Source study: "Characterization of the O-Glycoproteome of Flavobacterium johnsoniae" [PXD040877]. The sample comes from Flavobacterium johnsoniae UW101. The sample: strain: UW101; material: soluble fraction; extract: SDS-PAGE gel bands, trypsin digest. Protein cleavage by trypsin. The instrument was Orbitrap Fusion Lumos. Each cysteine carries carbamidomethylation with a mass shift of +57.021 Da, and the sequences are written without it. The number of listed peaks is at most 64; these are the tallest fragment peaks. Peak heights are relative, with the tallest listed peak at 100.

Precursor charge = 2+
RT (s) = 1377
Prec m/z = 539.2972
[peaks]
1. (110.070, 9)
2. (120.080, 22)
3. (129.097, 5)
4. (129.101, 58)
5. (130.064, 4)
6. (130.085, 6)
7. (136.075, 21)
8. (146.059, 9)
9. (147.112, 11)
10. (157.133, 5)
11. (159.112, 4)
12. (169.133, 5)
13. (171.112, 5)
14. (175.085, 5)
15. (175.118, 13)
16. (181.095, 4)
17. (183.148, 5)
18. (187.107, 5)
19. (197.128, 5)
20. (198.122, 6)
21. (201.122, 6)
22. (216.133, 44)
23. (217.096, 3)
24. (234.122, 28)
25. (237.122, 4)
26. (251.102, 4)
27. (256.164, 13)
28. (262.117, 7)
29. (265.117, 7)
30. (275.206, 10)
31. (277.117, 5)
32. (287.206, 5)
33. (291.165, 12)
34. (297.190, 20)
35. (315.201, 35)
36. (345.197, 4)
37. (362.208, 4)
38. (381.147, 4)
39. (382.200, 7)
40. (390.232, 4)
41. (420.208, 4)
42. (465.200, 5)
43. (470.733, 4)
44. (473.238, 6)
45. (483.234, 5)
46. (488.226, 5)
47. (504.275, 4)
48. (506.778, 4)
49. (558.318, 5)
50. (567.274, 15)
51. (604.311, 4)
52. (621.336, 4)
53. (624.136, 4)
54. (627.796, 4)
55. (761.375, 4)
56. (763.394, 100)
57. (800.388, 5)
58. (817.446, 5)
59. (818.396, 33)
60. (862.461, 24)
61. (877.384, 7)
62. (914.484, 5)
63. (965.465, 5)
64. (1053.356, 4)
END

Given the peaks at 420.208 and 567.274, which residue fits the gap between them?
The gap is 147.066, which matches phenylalanine (F), residue mass 147.068.

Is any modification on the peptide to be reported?
No, nothing to report.

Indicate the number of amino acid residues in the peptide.
The peptide has 10 residues.

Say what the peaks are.
y1 +K (147.112) | y3 +SG (291.165) | y4 +E (420.208) | y5 +F (567.274) | y7 +PV (763.394) | y7++ (382.200) | y8 +V (862.461) | b2 +SK (216.133) | b3 +V (315.201) | b5++ +PV (256.164) | y1-H2O (129.101) | y1-NH3 (130.085) | y2-NH3 (187.107) | b2-H2O (198.122) | b3-H2O (297.190) | a3 (287.206) | int VP-CO (169.133) | int VP (197.128) | int FE (277.117) | int PVFE (473.238) | imm. F (120.080)

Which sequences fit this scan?
SKVPVFESGK
How sure: high, 99%

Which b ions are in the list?
b2, b3 and b5.

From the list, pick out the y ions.
y1, y3, y4, y5, y7 and y8.